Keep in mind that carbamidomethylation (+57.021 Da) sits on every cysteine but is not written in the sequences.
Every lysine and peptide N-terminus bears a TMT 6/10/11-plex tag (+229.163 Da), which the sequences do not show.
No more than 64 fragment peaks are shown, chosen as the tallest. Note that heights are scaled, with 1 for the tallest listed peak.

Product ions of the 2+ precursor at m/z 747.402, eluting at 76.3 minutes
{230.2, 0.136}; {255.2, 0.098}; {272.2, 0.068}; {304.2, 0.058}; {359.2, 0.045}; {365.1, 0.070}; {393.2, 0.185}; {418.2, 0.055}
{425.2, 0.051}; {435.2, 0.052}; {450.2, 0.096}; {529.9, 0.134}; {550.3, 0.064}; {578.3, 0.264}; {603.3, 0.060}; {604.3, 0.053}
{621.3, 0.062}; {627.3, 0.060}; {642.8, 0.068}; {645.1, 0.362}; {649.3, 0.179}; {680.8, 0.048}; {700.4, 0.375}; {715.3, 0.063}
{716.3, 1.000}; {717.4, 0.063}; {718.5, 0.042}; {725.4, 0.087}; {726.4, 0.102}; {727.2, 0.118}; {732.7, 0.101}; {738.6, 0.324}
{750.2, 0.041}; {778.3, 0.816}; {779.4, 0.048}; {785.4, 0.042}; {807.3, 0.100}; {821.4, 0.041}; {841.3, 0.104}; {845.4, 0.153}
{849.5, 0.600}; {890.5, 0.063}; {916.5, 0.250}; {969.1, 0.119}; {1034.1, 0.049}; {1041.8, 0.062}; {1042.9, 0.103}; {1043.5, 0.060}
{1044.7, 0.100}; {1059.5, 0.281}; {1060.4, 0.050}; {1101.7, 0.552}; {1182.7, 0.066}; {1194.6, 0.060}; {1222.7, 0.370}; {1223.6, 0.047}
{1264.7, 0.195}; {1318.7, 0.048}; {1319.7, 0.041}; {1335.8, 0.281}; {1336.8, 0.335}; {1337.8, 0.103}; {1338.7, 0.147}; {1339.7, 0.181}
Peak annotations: 272.2 y2; 435.2 y3; 645.1 y5; 716.3 y6; 845.4 y7; 916.5 y8; 1044.7 y9; 1101.7 y10; 393.2 b1; 450.2 b2; 578.3 b3; 649.3 b4; 778.3 b5; 849.5 b6; 1059.5 b8; 1222.7 b9; 255.2 y2-NH3; 418.2 y3-NH3; 627.3 y5-H2O; 365.1 a1; 550.3 a3; 621.3 a4; 821.4 a6; 1194.6 a9; 738.6 precursor-H2O^2+; 717.4 y6 isotope; 779.4 b5 isotope; 1060.4 b8 isotope; 1223.6 b9 isotope
Matches:
1. YGQAEAPLYPR	99%
Elemental formula: C66[13C]4H105N16[15N]O19
Intensity explained: 63%
Bond coverage: 8 of 10
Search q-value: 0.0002
From protein: Carboxylic ester hydrolase (PAPYR_3443, A0ABQ8UQT9)
Residues: 440-450
Species: Paratrimastix pyriformis
Precursor neutral mass: 1492.789 Da

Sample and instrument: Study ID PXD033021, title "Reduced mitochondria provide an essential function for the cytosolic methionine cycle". The sample is from Paratrimastix pyriformis. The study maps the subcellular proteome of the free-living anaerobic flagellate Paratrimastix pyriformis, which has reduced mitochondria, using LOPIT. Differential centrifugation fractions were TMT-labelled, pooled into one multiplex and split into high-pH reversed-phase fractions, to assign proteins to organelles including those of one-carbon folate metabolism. Protease for the digest: trypsin. Measured on Orbitrap Fusion (CID). Fragment tolerance: 0.5 m/z.